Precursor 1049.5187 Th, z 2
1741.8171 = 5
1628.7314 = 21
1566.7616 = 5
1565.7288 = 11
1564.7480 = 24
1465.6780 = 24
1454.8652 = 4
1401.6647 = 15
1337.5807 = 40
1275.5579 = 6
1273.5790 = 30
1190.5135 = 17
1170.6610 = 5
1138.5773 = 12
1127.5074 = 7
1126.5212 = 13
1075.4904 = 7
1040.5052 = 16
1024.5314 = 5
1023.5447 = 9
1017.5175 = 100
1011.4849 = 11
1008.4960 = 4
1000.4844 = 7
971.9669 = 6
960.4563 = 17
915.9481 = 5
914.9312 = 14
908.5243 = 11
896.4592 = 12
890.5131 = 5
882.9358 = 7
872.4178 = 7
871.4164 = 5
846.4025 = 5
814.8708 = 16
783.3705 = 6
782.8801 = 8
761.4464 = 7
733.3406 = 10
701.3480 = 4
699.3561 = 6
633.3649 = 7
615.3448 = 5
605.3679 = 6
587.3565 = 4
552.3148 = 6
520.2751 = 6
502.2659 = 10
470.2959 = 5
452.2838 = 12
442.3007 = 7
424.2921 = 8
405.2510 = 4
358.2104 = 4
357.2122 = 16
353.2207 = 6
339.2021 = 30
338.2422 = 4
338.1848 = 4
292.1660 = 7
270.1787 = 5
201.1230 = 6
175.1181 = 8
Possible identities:
#1 VGISIYKFDDNFM[+15.9949]TLYR - 0.99
PTMs: oxidation on M13; Chemical formula: C97H144N22O28S; Error: -0.6 ppm; Intensity explained: 80%; Backbone bonds with an ion: 13 of 16; Neutral mass: 2097.023 Da; Order not fixed by the main ion series: V1-I3, T14-L15
Annotation: 1017.5175: p-CH4SO²⁺, 1337.5807: y_10, 1273.5790: y_10-CH4SO, 339.2021: b_4-H2O, 1465.6780: y_11, 1564.7480: y_12-CH4SO, 1628.7314: y_12, 1190.5135: y_9, 960.4563: y_7, 1040.5052: p-H2O²⁺, 357.2122: b_4, 814.8708: y_12²⁺, 914.9312: y_14²⁺, 1126.5212: y_9-CH4SO, 452.2838: b_5-H2O, 896.4592: y_7-CH4SO, 1138.5773: b_10, 1011.4849: y_8-CH4SO, 908.5243: b_8, 733.3406: y_11²⁺, 1023.5447: b_9, 175.1181: y_1, 872.4178: b_15-NH3²⁺, 761.4464: b_7, 442.3007: a_5, 292.1660: internal YK, 882.9358: y_14-CH4SO²⁺, 1075.4904: y_8, 633.3649: b_6, 552.3148: y_4, 201.1230: internal IS, 605.3679: a_6, 699.3561: y_5, 470.2959: b_5, 270.1787: b_3, 615.3448: b_6-H2O, 890.5131: b_8-H2O, 871.4164: y_13²⁺, 1741.8171: y_13, 846.4025: y_6, 405.2510: internal IYK, 338.1848: y_2

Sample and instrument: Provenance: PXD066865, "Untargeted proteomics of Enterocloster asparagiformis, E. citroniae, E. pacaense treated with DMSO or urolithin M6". The sample: material: cell lysate; treatment: vehicle (DMSO); time: 4 h. Digestion: trypsin. Analysis was carried out on Orbitrap Fusion.